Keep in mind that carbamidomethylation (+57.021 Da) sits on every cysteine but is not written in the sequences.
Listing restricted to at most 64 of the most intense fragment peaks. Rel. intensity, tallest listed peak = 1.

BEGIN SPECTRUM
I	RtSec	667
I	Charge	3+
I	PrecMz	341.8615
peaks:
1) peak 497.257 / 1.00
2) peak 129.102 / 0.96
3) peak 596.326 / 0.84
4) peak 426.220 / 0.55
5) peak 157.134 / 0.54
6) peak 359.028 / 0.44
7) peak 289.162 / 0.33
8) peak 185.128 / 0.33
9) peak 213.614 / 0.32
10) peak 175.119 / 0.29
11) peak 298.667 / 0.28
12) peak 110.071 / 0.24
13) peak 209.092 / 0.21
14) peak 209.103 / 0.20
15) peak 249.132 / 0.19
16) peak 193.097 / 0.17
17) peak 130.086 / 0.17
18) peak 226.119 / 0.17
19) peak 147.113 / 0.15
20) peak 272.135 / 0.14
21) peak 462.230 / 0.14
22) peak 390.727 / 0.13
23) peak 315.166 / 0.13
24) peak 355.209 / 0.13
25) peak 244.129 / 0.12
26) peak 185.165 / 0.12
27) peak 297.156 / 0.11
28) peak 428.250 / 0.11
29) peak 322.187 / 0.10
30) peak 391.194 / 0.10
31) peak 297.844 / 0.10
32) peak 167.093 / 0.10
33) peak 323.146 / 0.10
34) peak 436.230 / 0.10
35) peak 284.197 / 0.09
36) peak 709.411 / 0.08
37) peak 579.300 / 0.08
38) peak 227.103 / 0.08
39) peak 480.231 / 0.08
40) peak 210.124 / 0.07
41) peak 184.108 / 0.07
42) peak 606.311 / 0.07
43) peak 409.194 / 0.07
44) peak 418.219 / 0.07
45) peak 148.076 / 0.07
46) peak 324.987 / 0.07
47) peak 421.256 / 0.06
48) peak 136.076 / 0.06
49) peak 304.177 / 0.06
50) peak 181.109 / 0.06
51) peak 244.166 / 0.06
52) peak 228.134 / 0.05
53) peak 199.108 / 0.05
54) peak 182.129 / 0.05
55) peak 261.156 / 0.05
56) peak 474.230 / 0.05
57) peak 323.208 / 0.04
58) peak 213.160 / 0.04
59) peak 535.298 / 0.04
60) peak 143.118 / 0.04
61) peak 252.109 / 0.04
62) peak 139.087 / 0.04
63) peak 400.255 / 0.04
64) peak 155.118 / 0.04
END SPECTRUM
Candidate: DKAIVAHNR
Confidence: 99%
PTMs: none | Calculated monoisotopic mass: 1022.5621 Da | Error: +0.5 ppm | Matched intensity: 65% | From protein: Platelet endothelial cell adhesion molecule (PECAM1, P16284) | Residues: 275-283 | Protein's organism: Homo sapiens | Order not shown by the fragments: D1-K2
Explained peaks: {"497.257": "y4+", "596.326": "y5+", "426.220": "y3+", "157.134": "AI-CO internal", "289.162": "y2+", "185.128": "AI internal", "213.614": "y3++", "175.119": "y1+", "298.667": "y5++", "110.071": "immonium H", "209.103": "AH internal", "249.132": "y4++", "226.119": "b2-H2O+", "272.135": "y2-NH3+", "390.727": "y7++", "315.166": "b3+", "355.209": "y6++", "244.129": "b2+", "185.165": "IV-CO internal", "297.156": "b3-H2O+", "428.250": "b4+", "323.146": "AHN internal", "284.197": "AIV internal", "709.411": "y6+", "579.300": "y5-NH3+", "227.103": "b2-NH3+", "480.231": "y4-NH3+", "409.194": "y3-NH3+", "421.256": "IVAH internal", "181.109": "AH-CO internal", "213.160": "IV internal", "252.109": "HN internal", "400.255": "a4+"}

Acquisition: Material from Homo sapiens was analysed. The protease used was trypsin. Fragmentation | HCD.